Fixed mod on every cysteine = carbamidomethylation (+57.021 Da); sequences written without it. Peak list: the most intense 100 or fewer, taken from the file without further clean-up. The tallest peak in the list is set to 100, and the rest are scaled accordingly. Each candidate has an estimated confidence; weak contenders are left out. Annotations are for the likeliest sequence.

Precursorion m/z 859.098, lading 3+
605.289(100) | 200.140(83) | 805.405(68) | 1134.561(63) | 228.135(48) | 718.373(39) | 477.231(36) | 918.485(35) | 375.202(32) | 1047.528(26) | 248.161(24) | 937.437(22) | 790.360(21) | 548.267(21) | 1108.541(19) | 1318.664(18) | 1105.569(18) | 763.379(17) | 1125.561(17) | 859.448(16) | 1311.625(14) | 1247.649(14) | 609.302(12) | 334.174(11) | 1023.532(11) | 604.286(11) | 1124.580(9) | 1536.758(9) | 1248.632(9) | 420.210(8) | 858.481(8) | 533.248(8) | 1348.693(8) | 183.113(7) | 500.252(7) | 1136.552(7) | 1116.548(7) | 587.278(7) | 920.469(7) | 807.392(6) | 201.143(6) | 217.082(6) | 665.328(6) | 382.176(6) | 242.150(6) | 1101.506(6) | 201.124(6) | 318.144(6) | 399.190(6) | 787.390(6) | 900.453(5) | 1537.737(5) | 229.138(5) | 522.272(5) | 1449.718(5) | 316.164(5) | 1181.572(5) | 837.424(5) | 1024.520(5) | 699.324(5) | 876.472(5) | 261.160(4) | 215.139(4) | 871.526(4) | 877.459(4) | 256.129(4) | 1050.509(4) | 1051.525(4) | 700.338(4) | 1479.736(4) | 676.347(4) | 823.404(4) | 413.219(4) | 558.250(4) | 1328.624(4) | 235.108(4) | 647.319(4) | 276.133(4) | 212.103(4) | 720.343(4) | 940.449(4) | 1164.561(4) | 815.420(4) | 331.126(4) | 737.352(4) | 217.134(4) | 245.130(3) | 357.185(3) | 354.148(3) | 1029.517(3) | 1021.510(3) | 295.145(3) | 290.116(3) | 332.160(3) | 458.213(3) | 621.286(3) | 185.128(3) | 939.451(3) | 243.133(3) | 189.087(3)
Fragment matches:
183.113  int(LS-18)
185.128  int(AL)
189.087  int(SE-28)
200.140  a2
201.124  int(LS)
201.143  a2 M+1
215.139  int(EL-28)
217.082  int(SE)
217.134  int(PF-28)
228.135  b2
229.138  b2 M+1
235.108  int(FS)
242.150  int(LGA)
243.133  int(EL)
245.130  int(PF)
248.161  y2
261.160  int(IF)
290.116  int(SMA)
295.145  int(FF)
316.164  int(FSV-18)
331.126  int(GGDT)
332.160  int(FSP)
334.174  int(FSV)
375.202  b3
382.176  int(FFS)
420.210  y4
477.231  y5
522.272  b4
548.267  y6
587.278  y7-18
605.289  y7
609.302  b5
718.373  y8
787.390  y9-18
805.405  y9
918.485  y10
940.449  b8
1021.510  b9-18
1029.517  y11-18
1047.528  y11
1108.541  b10-18
1116.548  y12-18
1134.561  y12
1247.649  y13
1328.624  b12
1449.718  y15
1536.758  y16
Candidate: NIFFSPFSVSMALSELSLGAGGDTK
ID confidence: confident
Modifications: none | Chemical formula: C116H179N27O37S | Matched intensity: 67% | Precursor neutral mass: 2574.272 Da

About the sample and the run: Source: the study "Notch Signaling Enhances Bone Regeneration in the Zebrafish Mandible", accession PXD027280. The sample comes from Danio rerio. Conditions of this sample: material: regenerating mandible tissue. The digestion used trypsin. The mass spectrometer was Q Exactive HF. Note that fragments of known charge are reported as if singly charged.